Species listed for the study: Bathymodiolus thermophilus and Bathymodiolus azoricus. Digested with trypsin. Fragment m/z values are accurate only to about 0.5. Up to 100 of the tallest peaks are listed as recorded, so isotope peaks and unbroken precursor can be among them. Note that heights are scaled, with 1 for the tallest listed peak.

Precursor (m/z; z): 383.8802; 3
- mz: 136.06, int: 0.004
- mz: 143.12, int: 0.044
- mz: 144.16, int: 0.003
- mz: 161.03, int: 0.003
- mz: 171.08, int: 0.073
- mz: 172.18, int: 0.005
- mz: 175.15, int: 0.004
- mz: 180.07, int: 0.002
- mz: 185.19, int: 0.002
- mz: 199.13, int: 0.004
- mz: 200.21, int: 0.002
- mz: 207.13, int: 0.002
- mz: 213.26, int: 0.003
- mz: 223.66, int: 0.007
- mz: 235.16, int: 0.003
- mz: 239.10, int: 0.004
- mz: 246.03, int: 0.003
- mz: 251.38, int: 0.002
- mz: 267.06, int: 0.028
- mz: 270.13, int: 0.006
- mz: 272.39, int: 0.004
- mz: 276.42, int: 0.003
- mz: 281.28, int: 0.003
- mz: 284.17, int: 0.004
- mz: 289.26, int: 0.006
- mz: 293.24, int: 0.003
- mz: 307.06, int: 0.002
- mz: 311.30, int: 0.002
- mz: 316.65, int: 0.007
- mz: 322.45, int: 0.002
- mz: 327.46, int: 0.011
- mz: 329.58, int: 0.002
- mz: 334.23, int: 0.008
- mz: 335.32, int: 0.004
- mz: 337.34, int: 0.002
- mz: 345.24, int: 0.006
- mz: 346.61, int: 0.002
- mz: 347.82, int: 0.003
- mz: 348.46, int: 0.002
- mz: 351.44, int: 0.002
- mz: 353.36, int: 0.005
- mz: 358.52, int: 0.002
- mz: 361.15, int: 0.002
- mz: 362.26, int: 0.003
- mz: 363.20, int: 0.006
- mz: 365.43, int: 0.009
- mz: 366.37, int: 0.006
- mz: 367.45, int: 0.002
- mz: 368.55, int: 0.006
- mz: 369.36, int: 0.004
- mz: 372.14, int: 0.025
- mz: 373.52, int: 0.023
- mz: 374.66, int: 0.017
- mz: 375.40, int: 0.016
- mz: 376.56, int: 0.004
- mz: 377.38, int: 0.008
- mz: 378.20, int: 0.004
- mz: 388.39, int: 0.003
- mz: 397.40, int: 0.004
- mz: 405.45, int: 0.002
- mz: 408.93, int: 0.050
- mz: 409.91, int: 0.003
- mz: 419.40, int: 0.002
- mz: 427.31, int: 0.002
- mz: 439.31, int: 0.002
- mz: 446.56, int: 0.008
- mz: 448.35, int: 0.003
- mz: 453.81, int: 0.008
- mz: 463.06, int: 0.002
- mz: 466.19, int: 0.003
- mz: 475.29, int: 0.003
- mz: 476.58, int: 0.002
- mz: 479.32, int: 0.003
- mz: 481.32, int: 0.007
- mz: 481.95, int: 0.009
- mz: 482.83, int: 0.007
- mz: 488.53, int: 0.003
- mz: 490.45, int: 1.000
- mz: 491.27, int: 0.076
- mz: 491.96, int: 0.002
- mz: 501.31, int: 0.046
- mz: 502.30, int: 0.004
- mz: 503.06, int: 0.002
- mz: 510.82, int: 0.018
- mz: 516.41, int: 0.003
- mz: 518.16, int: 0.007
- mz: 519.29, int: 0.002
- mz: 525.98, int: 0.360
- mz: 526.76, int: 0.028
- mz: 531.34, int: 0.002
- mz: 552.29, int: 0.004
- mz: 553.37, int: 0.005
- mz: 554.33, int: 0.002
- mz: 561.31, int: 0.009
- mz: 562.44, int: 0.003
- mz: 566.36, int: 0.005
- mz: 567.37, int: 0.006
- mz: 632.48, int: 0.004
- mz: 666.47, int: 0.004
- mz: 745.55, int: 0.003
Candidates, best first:
1. VAYALADGNKK 90%
PTMs: none; Molecular formula: C51H84N14O16; Error: -0.2 ppm; Bonds covered: 4 of 10; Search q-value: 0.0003; Measured neutral mass: 1148.619 Da
Fragment annotation:
143.12: a2+
171.08: b2+
373.52: y7++
408.93: y8++
490.45: y9++
525.98: y10++